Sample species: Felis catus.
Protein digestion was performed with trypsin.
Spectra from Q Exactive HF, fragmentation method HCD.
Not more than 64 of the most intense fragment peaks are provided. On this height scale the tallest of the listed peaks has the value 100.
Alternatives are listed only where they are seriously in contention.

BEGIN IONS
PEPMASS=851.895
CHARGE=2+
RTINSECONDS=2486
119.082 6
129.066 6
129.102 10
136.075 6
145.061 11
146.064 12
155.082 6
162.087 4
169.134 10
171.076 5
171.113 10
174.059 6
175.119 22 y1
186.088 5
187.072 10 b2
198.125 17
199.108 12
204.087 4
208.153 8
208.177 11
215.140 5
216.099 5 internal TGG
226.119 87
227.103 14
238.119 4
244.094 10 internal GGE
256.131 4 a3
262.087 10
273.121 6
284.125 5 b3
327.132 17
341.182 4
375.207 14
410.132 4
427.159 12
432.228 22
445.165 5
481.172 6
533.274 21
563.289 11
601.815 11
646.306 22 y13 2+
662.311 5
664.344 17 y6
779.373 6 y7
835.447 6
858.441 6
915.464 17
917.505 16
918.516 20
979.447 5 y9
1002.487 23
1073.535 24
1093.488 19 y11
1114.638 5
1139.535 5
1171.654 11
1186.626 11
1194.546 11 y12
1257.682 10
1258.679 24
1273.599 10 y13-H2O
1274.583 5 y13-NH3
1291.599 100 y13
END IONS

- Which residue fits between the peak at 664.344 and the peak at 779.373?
  With a residue mass of 115.027, aspartate (D) matches the gap of 115.029.

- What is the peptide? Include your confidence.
  DAPQPTGGEADSMTGLR
Match probability: 0.99
Other candidates: none

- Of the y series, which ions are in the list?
  y1, y6, y7, y9, y11, y12 and y13.

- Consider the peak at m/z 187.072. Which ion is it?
  Ion: b2. m/z: 187.072. Corresponds to the first 2 residues (DA), charge 1+.

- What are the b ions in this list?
  b2 and b3.